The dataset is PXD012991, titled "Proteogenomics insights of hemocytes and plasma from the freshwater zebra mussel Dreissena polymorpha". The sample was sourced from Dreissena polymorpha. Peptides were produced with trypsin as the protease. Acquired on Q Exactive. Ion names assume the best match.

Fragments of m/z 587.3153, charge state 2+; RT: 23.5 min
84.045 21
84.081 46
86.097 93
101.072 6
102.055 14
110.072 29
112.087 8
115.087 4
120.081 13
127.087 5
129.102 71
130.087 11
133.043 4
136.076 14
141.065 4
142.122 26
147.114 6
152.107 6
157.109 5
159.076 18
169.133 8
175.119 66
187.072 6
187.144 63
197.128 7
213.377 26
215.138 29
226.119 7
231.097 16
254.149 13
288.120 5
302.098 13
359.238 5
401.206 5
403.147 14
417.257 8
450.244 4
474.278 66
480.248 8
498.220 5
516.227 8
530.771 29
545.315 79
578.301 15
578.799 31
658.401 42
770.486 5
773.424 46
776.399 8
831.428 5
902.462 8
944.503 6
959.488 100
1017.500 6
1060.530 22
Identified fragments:
y1 175.119
y4 417.257
y5 474.278
y6 545.315
y7 658.401
y8 773.424
y9 902.462
y10 959.488
y10^2+ 480.248
y11 1060.530
y11^2+ 530.771
b2 215.138
b4 401.206
b5 516.227
y1-H2O 157.109
b2-H2O 197.128
b3-H2O 254.149
b5-H2O 498.220
a2 187.144
parent-H2O^2+ 578.301
parent-NH3^2+ 578.799
int(TG-H2O) 141.065
int(TG) 159.076
int(GE) 187.072
int(TGE) 288.120
int(GED) 302.098
int(TGED) 403.147
E-H2O immonium 84.045
K-NH3 immonium 84.081
L/I immonium 86.097
E immonium 102.055
R-NH3 immonium 112.087
Best hit: LTGEDLAGGGKR (confidence 0.99)
Modified residues: none
Elemental formula: C48H84N16O18
Monoisotopic mass: 1172.6149 Da
Matched intensity: 75%
Protein: glutamate--tRNA ligase (DPMN_099583, A0A9D4LF73)
Position in protein: 1052-1063
Organism: Dreissena polymorpha
Measured neutral mass: 1172.616 Da